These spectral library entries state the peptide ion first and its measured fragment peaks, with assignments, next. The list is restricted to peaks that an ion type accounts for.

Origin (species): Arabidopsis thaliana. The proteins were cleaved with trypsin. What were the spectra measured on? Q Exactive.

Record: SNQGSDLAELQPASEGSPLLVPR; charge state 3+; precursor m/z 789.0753
* 1222.683 1.000 (y12)
* 1204.666 0.067 (y12-18)
* 1143.527 0.062 (b11)
* 1125.634 0.110 (y11)
* 1054.592 0.335 (y10)
* 1015.475 0.035 (b10)
* 998.451 0.052 (b10-17)
* 967.560 0.089 (y9)
* 902.389 0.071 (b9)
* 885.363 0.081 (b9-17)
* 838.517 0.228 (y8)
* 781.498 0.056 (y7)
* 773.348 0.035 (b8)
* 756.318 0.039 (b8-17)
* 702.307 0.031 (b7)
* 694.461 0.201 (y6)
* 684.289 0.039 (b7-18)
* 611.850 0.166 (y12^2)
* 602.839 0.039 (y12-18^2)
* 589.224 0.015 (b6)
* 529.225 0.016 (int. PASEGS)
* 484.331 0.035 (y4)
Probability: 99%